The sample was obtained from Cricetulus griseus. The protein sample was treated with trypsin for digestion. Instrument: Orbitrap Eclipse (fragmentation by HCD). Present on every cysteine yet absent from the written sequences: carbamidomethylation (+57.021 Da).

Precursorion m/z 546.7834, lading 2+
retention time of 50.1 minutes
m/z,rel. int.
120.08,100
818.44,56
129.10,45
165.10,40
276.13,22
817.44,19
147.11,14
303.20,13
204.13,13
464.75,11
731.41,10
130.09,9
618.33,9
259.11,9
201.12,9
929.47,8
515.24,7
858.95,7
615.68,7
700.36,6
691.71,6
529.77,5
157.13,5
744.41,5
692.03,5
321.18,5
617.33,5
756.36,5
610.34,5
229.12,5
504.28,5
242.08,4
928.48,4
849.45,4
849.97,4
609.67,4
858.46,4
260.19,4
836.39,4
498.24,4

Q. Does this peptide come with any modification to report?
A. No modifications to list.

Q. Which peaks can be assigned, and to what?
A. y1 = 147.11, y2 = 204.13, y3 = 303.20, y6 = 617.33, y8 = 817.44, b2 = 276.13, y1-H2O = 129.10, y1-NH3 = 130.09, y9-NH3 = 928.48, y9-NH3²⁺ = 464.75, b2-NH3 = 259.11, SL internal = 201.12, EV internal = 229.12, immonium F = 120.08

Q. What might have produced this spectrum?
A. FQSLNAEVGK (confidence 99%)

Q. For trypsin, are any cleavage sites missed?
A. No missed sites.

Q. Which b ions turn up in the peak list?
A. b2.